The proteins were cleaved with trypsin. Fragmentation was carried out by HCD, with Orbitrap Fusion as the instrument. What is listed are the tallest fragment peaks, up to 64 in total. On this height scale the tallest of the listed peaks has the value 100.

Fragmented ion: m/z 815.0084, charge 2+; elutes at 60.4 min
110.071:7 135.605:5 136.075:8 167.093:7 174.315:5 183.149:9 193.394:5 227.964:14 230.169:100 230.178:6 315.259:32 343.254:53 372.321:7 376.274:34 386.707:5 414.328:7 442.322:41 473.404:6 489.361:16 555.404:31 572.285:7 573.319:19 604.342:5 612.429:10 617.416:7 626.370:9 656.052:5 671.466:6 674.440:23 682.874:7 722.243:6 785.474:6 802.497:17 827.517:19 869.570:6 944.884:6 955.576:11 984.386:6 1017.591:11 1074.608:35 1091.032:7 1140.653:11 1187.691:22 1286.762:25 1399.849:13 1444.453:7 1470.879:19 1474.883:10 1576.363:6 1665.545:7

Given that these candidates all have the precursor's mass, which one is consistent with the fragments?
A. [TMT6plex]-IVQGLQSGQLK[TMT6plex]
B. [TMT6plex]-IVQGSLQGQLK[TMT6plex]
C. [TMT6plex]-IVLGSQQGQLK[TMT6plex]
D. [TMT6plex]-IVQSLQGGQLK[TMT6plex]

C, sequence [TMT6plex]-IVLGSQQGQLK[TMT6plex]. How many b and y ions does each candidate match? 10 for A, 12 for B, 16 for C and 10 for D.

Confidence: 0.99
Peak labels: 230.169 tag ion; 343.254 b1; 442.322 b2; 1074.608 y8; 376.274 y1; 315.259 a1; 555.404 b3; 1286.762 y10; 674.440 y4; 1187.691 y9; 827.517 b6; 802.497 y5; 489.361 y2; 955.576 b7; 1140.653 b9; 1017.591 y7; 612.429 b4; 414.328 a2; 617.416 y3; 785.474 y5-NH3